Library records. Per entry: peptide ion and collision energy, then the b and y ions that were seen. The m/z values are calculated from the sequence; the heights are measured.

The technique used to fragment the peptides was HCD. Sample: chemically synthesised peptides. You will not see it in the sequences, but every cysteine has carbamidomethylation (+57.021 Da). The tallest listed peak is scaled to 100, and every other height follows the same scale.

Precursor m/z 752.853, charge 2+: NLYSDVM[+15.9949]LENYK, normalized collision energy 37
mz:147.113 int:31 y(1); mz:228.134 int:100 b(2); mz:310.176 int:36 y(2); mz:391.198 int:66 b(3)
mz:407.194 int:27 y(6)(2+); mz:424.219 int:82 y(3); mz:553.262 int:53 y(4); mz:666.346 int:48 y(5)
mz:813.381 int:31 y(6); mz:912.450 int:14 y(7); mz:1027.476 int:12 y(8); mz:1114.509 int:31 y(9)
mz:1195.530 int:3 b(10); mz:1277.572 int:11 y(10)

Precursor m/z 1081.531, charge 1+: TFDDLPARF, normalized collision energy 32
mz:249.123 int:5 b(2); mz:322.187 int:2 y(2); mz:364.150 int:2 b(3); mz:479.177 int:10 b(4)
mz:490.277 int:14 y(4); mz:603.361 int:100 y(5); mz:718.388 int:39 y(6); mz:916.452 int:6 b(8)

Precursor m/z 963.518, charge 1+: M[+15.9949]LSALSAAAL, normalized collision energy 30
mz:132.102 int:2 y(1); mz:261.127 int:100 b(2); mz:348.159 int:15 b(3); mz:419.196 int:26 b(4)
mz:532.280 int:10 b(5); mz:619.312 int:7 b(6); mz:690.349 int:12 b(7); mz:761.386 int:11 b(8)
mz:832.423 int:5 b(9)

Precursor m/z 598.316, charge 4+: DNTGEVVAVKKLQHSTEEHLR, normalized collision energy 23
mz:230.077 int:24 b(2); mz:331.125 int:7 b(3); mz:559.313 int:4 y(14)(3+); mz:592.336 int:9 y(15)(3+)
mz:625.358 int:11 y(16)(3+); mz:668.373 int:13 y(17)(3+); mz:687.380 int:71 y(18)(3+); mz:721.062 int:100 y(19)(3+)
mz:753.413 int:4 y(12)(2+)

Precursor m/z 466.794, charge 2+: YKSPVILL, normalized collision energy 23
mz:132.102 int:30 y(1); mz:245.186 int:68 y(2); mz:292.166 int:10 b(2); mz:344.705 int:8 b(6)(2+)
mz:358.270 int:4 y(3); mz:379.198 int:2 b(3); mz:401.247 int:14 b(7)(2+); mz:575.319 int:17 b(5)
mz:641.423 int:6 y(6); mz:688.403 int:100 b(6); mz:769.518 int:4 y(7); mz:801.487 int:35 b(7)

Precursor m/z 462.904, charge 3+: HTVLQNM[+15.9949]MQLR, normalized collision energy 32
mz:175.119 int:45 y(1); mz:226.137 int:2 b(4)(2+); mz:239.114 int:55 b(2); mz:288.203 int:49 y(2)
mz:290.166 int:7 b(5)(2+); mz:338.182 int:51 b(3); mz:347.188 int:4 b(6)(2+); mz:416.262 int:85 y(3)
mz:420.705 int:8 b(7)(2+); mz:451.266 int:59 b(4); mz:525.265 int:2 y(8)(2+); mz:547.302 int:100 y(4)
mz:579.325 int:28 b(5); mz:693.368 int:29 b(6); mz:694.337 int:25 y(5); mz:808.380 int:15 y(6)
mz:840.403 int:4 b(7)

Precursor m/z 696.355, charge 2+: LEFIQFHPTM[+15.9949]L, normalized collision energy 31
mz:132.102 int:4 y(1); mz:243.134 int:100 b(2); mz:279.137 int:9 y(2); mz:380.185 int:5 y(3)
mz:390.202 int:43 b(3); mz:477.238 int:42 y(4); mz:501.758 int:2 y(8)(2+); mz:503.286 int:3 b(4)
mz:575.292 int:3 y(9)(2+); mz:614.297 int:13 y(5); mz:631.345 int:3 b(5); mz:761.365 int:19 y(6)
mz:778.413 int:1 b(6); mz:889.424 int:27 y(7); mz:915.472 int:3 b(7); mz:1002.508 int:21 y(8)
mz:1149.576 int:29 y(9); mz:1260.608 int:2 b(10); mz:1278.619 int:5 y(10)

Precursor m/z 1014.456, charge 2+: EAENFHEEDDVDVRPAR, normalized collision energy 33
mz:175.119 int:13 y(1); mz:201.087 int:3 b(2); mz:330.130 int:1 b(3); mz:343.209 int:25 y(3)
mz:444.173 int:3 b(4); mz:499.310 int:5 y(4); mz:591.241 int:4 b(5); mz:598.378 int:100 y(5)
mz:713.405 int:5 y(6); mz:719.339 int:12 y(12)(2+); mz:728.300 int:12 b(6); mz:792.874 int:4 y(13)(2+)
mz:812.474 int:24 y(7); mz:849.895 int:15 y(14)(2+); mz:857.342 int:13 b(7); mz:914.416 int:3 y(15)(2+)
mz:927.501 int:21 y(8); mz:949.935 int:8 y(16)(2+); mz:986.385 int:6 b(8); mz:1042.528 int:6 y(9)
mz:1101.412 int:15 b(9); mz:1171.570 int:6 y(10); mz:1216.439 int:14 b(10); mz:1300.613 int:3 y(11)
mz:1315.507 int:4 b(11); mz:1430.534 int:32 b(12); mz:1437.672 int:2 y(12); mz:1529.603 int:2 b(13)
mz:1685.704 int:3 b(14); mz:1853.794 int:1 b(16)

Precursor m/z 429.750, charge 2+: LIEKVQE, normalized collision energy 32
mz:148.060 int:11 y(1); mz:227.175 int:18 b(2); mz:276.119 int:23 y(2); mz:356.218 int:6 b(3)
mz:373.208 int:4 y(6)(2+); mz:375.187 int:18 y(3); mz:503.282 int:23 y(4); mz:583.381 int:3 b(5)
mz:632.325 int:100 y(5); mz:711.440 int:2 b(6); mz:745.409 int:31 y(6)